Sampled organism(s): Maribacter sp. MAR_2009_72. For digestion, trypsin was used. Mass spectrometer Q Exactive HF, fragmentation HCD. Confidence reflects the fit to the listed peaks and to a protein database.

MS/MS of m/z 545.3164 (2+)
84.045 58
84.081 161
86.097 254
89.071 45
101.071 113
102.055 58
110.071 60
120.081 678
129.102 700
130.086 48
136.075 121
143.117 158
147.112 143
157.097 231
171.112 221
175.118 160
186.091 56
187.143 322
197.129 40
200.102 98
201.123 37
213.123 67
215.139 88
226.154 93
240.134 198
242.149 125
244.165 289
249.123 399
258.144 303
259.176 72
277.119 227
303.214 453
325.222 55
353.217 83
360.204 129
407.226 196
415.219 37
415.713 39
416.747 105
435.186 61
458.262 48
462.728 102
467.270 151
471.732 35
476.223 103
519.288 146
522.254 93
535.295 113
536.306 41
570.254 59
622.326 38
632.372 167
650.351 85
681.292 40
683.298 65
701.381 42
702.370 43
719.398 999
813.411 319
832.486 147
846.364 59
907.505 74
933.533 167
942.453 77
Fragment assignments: K-NH3 immonium (84.08) | L/I immonium (86.10) | a2 (129.10) | b2 (157.10) | y1 (175.12) | int TI-CO (187.14) | int TI-H2O (197.13) | int VT (201.12) | int TI (215.14) | b3-H2O (240.13) | b3 (258.14) | y2 (303.21) | b4-H2O (353.22) | y6++ (360.20) | y7++ (416.75) | b5 (458.26) | y8++ (467.27) | y4 (519.29) | precursor-H2O++ (536.31) | y5 (632.37) | y6-NH3 (702.37) | y6 (719.40) | y7 (832.49) | y8 (933.53)
Best hit: GVTISITDKR - confident, 99%
Modifications: none; Calculated mass: 1088.6190 Da; Error: -0.7 ppm; Intensity explained: 52%